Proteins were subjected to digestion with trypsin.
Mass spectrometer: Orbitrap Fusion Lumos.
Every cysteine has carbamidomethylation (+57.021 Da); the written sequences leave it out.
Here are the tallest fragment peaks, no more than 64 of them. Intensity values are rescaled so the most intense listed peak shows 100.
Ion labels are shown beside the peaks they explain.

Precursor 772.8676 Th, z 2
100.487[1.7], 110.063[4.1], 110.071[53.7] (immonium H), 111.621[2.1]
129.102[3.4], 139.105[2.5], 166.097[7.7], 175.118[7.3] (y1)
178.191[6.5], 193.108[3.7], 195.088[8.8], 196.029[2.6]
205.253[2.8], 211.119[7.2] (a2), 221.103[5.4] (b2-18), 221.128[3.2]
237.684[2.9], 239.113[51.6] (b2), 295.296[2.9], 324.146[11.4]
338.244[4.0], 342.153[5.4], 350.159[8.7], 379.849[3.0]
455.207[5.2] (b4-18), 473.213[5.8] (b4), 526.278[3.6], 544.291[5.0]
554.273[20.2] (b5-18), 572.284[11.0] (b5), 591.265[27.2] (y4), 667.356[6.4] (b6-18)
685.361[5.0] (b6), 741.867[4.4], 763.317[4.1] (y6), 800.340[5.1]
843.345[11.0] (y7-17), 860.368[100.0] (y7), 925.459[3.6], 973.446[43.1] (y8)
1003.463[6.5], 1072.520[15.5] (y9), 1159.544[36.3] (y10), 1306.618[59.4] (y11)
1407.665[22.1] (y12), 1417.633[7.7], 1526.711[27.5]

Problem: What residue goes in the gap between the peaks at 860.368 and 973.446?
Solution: Gap of 113.078 observed, consistent with residue mass 113.084 for leucine or isoleucine (L/I).

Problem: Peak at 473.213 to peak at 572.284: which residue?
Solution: Difference 99.071, in line with valine (V) (residue mass 99.068).

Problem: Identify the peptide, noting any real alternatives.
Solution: {"HTFSVLPGDCQQR": "secure, 99%"}